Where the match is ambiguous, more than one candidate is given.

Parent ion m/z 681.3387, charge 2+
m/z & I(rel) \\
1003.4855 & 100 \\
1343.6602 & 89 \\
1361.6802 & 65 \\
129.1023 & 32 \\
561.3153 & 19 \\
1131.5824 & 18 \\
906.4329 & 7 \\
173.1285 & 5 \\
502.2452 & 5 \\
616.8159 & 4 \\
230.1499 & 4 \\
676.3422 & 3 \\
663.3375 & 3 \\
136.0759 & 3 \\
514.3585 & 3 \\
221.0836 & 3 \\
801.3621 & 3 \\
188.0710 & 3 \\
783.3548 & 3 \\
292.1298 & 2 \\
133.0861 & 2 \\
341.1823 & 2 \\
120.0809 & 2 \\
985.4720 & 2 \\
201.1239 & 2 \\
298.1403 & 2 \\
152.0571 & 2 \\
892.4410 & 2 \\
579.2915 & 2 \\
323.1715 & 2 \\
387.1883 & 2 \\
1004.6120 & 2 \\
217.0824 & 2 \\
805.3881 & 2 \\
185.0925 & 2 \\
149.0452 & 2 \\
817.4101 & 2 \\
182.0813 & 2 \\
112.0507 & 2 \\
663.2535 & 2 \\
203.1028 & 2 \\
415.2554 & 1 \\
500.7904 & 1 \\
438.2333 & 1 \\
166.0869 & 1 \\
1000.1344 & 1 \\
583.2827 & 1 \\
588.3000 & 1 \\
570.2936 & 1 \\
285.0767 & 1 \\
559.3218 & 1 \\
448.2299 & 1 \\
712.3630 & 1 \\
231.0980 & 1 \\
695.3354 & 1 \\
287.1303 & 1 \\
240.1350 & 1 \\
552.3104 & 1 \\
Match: ETKPTEDLRSW - 0.99
Elemental formula: C59H92N16O21 | Monoisotopic mass: 1360.6623 Da | Share of listed intensity explained: 57% | Backbone bonds with an ion: 10 of 10 | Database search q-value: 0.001 | Measured neutral mass: 1360.663 Da | Stretches of unproven order: none
Peak labels:
y2: 292.1298
y3: 448.2299
y4: 561.3153
y5: 676.3422
y6: 805.3881
y7: 906.4329
y8: 1003.4855
y8++: 502.2452
y9: 1131.5824
y10++: 616.8159
b2: 231.0980
b7: 801.3621
b10++: 579.2915
y8-H2O: 985.4720
b3-H2O: 341.1823
b4-H2O: 438.2333
b7-H2O: 783.3548
b10-H2O++: 570.2936
a2: 203.1028
precursor: 1361.6802
internal TK: 230.1499
internal PTEDLR: 712.3630

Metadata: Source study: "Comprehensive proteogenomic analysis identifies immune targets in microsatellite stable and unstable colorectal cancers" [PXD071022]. The biological source of the sample is Homo sapiens. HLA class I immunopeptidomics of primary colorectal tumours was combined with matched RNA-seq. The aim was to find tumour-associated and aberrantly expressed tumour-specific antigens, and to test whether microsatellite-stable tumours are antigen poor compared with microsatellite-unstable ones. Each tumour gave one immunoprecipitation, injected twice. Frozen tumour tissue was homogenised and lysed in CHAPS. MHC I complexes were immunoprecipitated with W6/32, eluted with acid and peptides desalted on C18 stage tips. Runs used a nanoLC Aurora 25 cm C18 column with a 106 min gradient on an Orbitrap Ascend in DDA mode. Conditions of this sample: material: primary tumor tissue (large intestine); clinical group: colorectal adenocarcinoma; extract: HLA class I peptides (W6/32 immunoprecipitation). These peptides were analyzed without prior protease digestion. Source instrument: Orbitrap Ascend.